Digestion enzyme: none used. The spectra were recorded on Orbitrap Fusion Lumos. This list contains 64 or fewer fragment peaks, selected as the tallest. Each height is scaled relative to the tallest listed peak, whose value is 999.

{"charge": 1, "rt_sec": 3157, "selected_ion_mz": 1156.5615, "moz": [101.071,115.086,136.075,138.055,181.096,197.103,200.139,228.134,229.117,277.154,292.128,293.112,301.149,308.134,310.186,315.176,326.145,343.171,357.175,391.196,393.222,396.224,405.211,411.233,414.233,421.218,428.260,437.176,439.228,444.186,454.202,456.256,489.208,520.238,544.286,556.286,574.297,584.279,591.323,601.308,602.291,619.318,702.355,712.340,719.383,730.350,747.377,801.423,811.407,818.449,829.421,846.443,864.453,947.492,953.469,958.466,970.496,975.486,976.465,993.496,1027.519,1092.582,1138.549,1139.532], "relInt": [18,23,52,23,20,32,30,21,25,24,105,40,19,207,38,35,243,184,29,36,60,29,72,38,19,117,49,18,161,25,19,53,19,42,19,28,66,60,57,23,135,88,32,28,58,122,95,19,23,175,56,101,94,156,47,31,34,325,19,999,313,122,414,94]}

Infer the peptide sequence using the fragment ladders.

The precursor, m/z 1156.5615 with charge state 1+, has neutral mass 1155.554 Da.

b series, reading in from the N-terminus, initial value a proton (1.007):
b 343.171: +342.164 = a gap, perhaps R + W
b 456.256: +113.085 = L/I
b 619.318: +163.062 = Y
b 747.377: +128.059 = Q
b 846.443: +99.066 = V
b 975.486: +129.043 = E
Last b -> MH+ - H2O (whole peptide): 163.06 = Y

That gives [gap 342.164]LYQVEY; these steps do not settle the rest. Any L could be I.

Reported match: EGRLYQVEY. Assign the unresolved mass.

The gap of 342.164 is EGR, calculated 342.165.
Calculated mass 1155.556 Da; observed 1155.554 Da.

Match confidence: 99%
Matched peaks:
mz,ion
1138.549,precursor-H2O
975.486,b8
1027.519,y8
343.171,b3
818.449,a7
439.228,b4-NH3
947.492,a8
602.291,b5-NH3
730.350,b6-NH3
292.128,int. YQ
846.443,b7
747.377,b6
1139.532,precursor-NH3
619.318,b5
405.211,int. LYQ
719.383,a6
591.323,a5
829.421,b7-NH3
456.256,b4
136.075,imm(Y)
428.260,a4
953.469,y7-NH3
520.238,y4-H2O
293.112,y2-H2O
391.196,int. YQV
315.176,a3
970.496,y7
958.466,b8-NH3
200.139,int. QV-CO
357.175,int. QVE
229.117,int. VE
277.154,int. LY
601.308,b5-H2O
228.134,int. QV
101.071,imm(Q)